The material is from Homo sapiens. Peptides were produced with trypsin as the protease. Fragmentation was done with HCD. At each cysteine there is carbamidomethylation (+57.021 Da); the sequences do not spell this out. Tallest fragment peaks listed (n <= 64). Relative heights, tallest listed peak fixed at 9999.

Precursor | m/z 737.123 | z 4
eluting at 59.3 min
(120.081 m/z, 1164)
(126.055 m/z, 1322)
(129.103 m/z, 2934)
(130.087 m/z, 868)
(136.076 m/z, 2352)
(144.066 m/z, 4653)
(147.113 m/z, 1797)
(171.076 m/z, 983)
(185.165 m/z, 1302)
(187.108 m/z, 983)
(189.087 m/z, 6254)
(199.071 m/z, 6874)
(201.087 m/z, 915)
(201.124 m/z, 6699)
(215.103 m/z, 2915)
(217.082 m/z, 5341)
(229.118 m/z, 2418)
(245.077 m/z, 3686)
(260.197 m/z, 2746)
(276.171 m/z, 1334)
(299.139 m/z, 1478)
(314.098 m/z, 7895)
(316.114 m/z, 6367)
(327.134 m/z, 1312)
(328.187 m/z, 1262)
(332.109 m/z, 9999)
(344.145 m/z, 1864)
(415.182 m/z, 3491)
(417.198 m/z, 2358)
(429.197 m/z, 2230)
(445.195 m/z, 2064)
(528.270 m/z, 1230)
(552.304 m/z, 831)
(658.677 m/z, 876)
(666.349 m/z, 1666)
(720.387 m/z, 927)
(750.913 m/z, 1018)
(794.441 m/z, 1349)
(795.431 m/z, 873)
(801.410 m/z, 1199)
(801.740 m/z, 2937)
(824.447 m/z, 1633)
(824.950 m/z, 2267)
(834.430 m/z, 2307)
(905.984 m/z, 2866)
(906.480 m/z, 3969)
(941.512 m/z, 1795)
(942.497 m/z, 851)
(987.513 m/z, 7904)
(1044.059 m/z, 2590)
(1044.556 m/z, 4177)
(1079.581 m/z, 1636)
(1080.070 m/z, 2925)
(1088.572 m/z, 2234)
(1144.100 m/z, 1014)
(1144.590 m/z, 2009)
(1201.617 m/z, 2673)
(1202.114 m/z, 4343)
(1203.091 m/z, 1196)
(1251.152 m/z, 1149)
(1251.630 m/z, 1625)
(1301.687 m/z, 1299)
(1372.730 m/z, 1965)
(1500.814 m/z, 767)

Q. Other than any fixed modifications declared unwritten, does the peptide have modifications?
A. No, none.

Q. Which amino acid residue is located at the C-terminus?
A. Lysine, i.e. K.

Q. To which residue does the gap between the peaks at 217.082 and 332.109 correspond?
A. Observed difference: 115.027. Matching residue: aspartate (D). Residue mass: 115.027.

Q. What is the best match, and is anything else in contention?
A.
#1 DTDIVDEAIYYFKANVFFKNYEIK [0.99]

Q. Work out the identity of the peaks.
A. immonium F (120.081); y1-H2O (129.103); y1-NH3 (130.087); immonium Y (136.076); y1 (147.113); int. VD-CO (187.108); a2 (189.087); b2-H2O (199.071); int. EA (201.087); int. DI-CO (201.124); int. VD (215.103); b2 (217.082); int. DI (229.118); int. DE (245.077); y2 (260.197); int. FK (276.171); int. YY-CO (299.139); b3-H2O (314.098); int. DEA (316.114); int. YY (327.134); int. DIV (328.187); b3 (332.109); int. VDE (344.145); int. VDEA (415.182); a4 (417.198); int. DEAI (429.197); b4 (445.195); y4 (552.304); y15(3+) (658.677); y5 (666.349); y12(2+) (750.913); y6 (794.441); y19(3+) (801.410); y19(3+) 13C (801.740); y13(2+) (824.447); y13(2+) 13C (824.950); y20(3+) (834.430); y14(2+) (905.984); y14(2+) 13C (906.480); y7 (941.512); y15(2+) (987.513); y16(2+) (1044.059); y16(2+) 13C (1044.556); y17(2+) (1079.581); y8 (1088.572); y18(2+) (1144.100); y19(2+) (1201.617); y19(2+) 13C (1202.114); y20(2+) (1251.152); y10 (1301.687); y11 (1372.730); y12 (1500.814)